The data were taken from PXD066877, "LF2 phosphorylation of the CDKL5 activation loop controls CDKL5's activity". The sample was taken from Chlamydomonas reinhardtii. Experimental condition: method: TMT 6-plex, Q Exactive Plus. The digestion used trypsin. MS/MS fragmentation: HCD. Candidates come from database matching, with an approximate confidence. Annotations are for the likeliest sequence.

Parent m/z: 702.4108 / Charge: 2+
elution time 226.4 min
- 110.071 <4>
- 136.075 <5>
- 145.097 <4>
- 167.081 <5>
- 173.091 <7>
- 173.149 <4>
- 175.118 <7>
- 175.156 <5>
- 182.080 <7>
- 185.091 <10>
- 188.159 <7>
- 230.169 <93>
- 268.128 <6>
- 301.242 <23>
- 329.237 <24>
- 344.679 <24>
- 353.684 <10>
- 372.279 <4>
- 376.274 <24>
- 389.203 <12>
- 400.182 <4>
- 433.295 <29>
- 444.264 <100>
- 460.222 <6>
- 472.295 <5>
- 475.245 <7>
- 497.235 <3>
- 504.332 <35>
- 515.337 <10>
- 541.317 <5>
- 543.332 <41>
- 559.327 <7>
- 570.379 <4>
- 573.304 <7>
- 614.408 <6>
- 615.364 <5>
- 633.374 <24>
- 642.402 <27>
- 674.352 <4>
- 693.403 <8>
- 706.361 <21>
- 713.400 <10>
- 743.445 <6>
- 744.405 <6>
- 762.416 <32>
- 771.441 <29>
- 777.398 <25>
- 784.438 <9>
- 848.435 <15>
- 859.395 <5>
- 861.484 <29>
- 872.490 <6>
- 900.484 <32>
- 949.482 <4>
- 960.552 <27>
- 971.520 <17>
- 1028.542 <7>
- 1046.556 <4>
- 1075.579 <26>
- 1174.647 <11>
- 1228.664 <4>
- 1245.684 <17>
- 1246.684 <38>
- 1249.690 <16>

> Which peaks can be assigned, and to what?
376.27 y1, 433.30 y2, 504.33 y3, 633.37 y4, 762.42 y5, 861.48 y6, 960.55 y7, 1075.58 y8, 329.24 b1, 444.26 b2, 543.33 b3, 642.40 b4, 771.44 b5, 900.48 b6, 971.52 b7, 1028.54 b8, 615.36 y4-H2O, 744.41 y5-H2O, 301.24 a1, 515.34 a3, 614.41 a4, 743.45 a5, 872.49 a6, 693.40 prec-H2O^2+, 230.17 whole tag

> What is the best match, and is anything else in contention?
* (tmt)-VDVVEEAGK(tmt) (0.99)
Probable co-eluting peptide: (tmt)-LESM(ox)AATTTAY, charge 2, m/z 702.35; its peaks: 182.08 y1, 472.30 b2, 559.33 b3, 706.36 b4, 777.40 b5, 848.44 b6, 949.48 b7